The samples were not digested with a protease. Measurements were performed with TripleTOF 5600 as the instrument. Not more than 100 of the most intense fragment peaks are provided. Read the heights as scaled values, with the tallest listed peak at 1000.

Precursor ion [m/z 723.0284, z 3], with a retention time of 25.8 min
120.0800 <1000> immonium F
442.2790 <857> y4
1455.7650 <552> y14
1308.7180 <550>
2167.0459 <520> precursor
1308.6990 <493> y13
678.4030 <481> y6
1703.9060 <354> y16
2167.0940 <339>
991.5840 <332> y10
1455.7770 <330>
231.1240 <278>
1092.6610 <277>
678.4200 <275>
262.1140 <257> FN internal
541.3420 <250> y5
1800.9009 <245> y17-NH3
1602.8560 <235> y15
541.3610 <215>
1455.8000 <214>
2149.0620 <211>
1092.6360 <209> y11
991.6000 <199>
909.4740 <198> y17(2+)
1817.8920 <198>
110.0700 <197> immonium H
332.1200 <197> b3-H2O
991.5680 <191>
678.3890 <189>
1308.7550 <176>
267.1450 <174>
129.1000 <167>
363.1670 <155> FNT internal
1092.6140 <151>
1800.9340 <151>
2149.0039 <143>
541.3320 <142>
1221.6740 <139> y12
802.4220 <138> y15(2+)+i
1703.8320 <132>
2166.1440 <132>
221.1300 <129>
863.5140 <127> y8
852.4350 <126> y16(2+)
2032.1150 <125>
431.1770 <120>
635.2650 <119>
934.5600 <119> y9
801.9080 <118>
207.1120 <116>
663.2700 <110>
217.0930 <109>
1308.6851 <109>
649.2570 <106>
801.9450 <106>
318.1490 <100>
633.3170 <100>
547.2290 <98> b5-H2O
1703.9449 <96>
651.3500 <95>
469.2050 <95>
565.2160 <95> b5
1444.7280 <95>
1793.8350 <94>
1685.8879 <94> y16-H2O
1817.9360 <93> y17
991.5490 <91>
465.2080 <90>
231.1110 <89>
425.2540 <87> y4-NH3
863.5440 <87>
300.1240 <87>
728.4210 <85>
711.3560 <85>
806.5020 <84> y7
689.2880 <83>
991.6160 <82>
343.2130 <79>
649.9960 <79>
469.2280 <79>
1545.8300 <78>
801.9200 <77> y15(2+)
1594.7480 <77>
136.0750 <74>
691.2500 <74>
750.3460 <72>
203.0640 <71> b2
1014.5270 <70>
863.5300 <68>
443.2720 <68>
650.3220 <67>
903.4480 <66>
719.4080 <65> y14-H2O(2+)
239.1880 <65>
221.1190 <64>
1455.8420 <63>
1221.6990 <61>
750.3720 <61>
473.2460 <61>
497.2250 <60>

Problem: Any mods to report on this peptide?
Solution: No, nothing to report.

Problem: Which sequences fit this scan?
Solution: DSFNTFFSETGAGKHVPRAV
Assignment confidence: 99%